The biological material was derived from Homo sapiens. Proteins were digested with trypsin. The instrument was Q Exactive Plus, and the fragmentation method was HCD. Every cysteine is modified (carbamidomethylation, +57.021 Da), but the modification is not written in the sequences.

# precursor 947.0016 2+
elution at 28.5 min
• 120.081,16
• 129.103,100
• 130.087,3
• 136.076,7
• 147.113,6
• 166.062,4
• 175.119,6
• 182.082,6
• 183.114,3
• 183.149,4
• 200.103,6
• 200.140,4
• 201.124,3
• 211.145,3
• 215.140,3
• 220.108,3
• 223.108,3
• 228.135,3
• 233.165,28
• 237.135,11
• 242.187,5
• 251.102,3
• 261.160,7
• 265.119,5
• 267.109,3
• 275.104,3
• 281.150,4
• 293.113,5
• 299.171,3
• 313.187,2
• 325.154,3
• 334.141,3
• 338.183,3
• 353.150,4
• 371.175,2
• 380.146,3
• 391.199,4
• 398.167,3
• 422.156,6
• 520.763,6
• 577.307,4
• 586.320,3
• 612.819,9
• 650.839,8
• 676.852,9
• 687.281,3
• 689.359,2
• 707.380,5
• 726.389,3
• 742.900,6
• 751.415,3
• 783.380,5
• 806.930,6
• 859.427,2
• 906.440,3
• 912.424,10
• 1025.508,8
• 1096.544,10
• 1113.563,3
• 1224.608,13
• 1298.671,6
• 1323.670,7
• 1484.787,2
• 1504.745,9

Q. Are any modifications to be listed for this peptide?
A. No, nothing to report.

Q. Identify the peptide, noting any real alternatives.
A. FIKPLSNAYHELAQVY - very high

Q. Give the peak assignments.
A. immonium F = 120.081, immonium Y = 136.076, y1 = 182.082, a2 = 233.165, b2 = 261.160, y2 = 281.150, internal AQV = 299.171, internal LAQ = 313.187, y3-18 = 391.199, b10-18^2 = 577.307, b10^2 = 586.320, b11^2 = 650.839, b12^2 = 707.380, b13^2 = 742.900, b14^2 = 806.930, y7 = 859.427, b13 = 1484.787, y13 = 1504.745